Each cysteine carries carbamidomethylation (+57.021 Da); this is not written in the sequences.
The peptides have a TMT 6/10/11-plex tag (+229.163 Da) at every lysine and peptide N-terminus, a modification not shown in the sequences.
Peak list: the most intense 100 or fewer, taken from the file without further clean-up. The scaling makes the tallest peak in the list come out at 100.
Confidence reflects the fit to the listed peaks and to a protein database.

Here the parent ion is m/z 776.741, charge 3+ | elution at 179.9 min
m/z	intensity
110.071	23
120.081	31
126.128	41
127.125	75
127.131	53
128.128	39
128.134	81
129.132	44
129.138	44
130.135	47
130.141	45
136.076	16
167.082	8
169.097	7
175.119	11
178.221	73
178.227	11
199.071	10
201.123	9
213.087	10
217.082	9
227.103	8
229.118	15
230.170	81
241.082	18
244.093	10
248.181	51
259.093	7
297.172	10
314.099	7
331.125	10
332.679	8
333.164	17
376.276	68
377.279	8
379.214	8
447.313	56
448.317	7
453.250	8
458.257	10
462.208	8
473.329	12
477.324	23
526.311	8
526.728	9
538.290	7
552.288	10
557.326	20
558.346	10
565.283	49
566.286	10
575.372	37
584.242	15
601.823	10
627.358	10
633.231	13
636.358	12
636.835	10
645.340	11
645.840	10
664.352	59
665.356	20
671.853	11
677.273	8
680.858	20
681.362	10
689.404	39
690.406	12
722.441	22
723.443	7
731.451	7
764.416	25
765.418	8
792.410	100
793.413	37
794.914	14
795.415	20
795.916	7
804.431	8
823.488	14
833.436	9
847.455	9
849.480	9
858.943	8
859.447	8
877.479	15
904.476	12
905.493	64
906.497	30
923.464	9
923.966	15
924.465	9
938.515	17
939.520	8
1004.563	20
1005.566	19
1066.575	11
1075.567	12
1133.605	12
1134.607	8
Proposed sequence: DYGVQLVEEGADTFQAK, confident, 99%
Modified residues: only the fixed ones
Formula: C98[13C]8H164N22[15N]2O34
Theoretical neutral mass: 2327.2051 Da
Share of listed intensity explained: 63%
Bond coverage: 13 of 16
Protein match: Large ribosomal subunit protein uL15m (Mrpl15, Q9CPR5)
Residues: 134-150
Species: Mus musculus
Order taken from the database: D1-G3, G10-A11
Identified fragments:
792.410  b(5)
230.170  cleaved tag
128.134  reporter
127.125  reporter
376.276  y(1)
905.493  b(6)
664.352  b(4)
447.313  y(2)
127.131  reporter
565.283  b(3)
130.135  reporter
130.141  reporter
129.132  reporter
129.138  reporter
126.128  reporter
128.128  reporter
575.372  y(3)
793.413  b(5) 13C
120.081  F immonium
906.497  b(6) 13C
764.416  a(5)
722.441  y(4)
1004.563  b(7)
665.356  b(4) 13C
1005.566  b(7) 13C
938.515  y(6)
136.076  Y immonium
823.488  y(5)
636.358  a(4)
1133.605  b(8)
1066.575  y(8)
244.093  GAD internal
558.346  y(3)-17
566.286  b(3) 13C
765.418  a(5) 13C
939.520  y(6) 13C
1134.607  b(8) 13C
377.279  y(1) 13C
723.443  y(4) 13C
448.317  y(2) 13C

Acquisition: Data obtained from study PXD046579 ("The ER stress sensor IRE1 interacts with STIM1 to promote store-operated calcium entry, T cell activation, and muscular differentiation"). Derived from Mus musculus. Recorded for this sample: strain: mouse embryonic fibroblasts; material: cells; medium: 25 mM glucose medium; extract: Fe-NTA phosphopeptide enrichment; mixed genotypes: IRE1 knockout and IRE1 knockout with IRE1-HA re-expression. The peptides come from proteins digested with trypsin. Instrument: Orbitrap Fusion Lumos; fragmentation: HCD.